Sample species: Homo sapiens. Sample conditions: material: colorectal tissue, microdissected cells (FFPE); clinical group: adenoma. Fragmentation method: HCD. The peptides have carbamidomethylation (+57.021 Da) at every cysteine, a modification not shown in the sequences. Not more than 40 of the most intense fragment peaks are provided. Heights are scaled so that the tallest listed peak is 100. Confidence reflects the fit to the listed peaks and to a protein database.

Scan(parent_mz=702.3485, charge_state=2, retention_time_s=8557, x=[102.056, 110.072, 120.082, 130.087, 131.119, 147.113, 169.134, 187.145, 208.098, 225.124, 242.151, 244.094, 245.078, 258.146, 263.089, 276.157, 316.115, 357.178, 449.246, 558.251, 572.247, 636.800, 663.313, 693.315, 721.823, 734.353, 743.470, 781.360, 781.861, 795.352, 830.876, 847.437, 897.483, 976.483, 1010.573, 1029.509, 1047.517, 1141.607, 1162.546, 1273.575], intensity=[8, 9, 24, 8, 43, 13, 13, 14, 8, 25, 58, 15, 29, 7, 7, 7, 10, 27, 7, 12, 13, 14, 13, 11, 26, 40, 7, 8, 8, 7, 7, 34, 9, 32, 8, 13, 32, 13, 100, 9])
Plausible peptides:
1) LQDAEIARLMED: 99%
Modifications: none
Mass error: +4.4 ppm
Precursor neutral mass: 1402.682 Da
Peak assignments: immonium E at 102.056, b2-NH3 at 225.124, b2 at 242.151, int(QD) at 244.094, y2-H2O at 245.078, y2 at 263.089, int(DAE) at 316.115, b3 at 357.178, b8(2+) at 449.246, y11-H2O(2+) at 636.800, y5 at 663.313, y6 at 734.353, y7 at 847.437, b8 at 897.483, y8 at 976.483, b9 at 1010.573, y9-H2O at 1029.509, y9 at 1047.517, b10 at 1141.607, y10 at 1162.546, y11-NH3 at 1273.575